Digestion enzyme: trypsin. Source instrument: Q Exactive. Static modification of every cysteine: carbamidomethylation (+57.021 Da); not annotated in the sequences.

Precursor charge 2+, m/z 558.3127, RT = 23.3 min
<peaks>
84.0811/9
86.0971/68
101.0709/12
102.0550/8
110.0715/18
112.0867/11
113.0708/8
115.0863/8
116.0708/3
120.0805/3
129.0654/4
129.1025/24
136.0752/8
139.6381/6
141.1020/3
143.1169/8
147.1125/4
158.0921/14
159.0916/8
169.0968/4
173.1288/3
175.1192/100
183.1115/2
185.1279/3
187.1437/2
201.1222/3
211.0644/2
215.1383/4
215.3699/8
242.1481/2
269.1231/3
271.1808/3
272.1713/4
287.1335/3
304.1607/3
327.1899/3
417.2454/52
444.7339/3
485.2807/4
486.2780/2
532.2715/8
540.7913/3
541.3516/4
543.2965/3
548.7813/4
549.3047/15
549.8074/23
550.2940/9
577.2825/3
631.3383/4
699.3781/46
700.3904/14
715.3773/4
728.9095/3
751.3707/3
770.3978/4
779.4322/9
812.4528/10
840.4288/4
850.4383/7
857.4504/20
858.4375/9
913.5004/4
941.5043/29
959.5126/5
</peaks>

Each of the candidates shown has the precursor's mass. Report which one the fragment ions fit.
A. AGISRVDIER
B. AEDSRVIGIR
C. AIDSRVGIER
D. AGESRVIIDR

Choice A, AGISRVDIER. The b and y ions that match come to 11 for A, 2 for B, 8 for C and 3 for D.

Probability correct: 0.99
Annotation: 86.0971 = imm. L/I | 101.0709 = a2 | 102.0550 = imm. E | 112.0867 = imm. R-NH3 | 129.0654 = b2 | 158.0921 = y1-NH3 | 173.1288 = internal IS-CO | 175.1192 = y1 | 183.1115 = internal IS-H2O | 201.1222 = internal IS | 242.1481 = b3 | 287.1335 = y2-NH3 | 304.1607 = y2 | 417.2454 = y3 | 485.2807 = b5 | 532.2715 = y4 | 549.3047 = p-H2O++ | 631.3383 = y5 | 699.3781 = b7 | 812.4528 = b8 | 857.4504 = y7-NH3 | 941.5043 = b9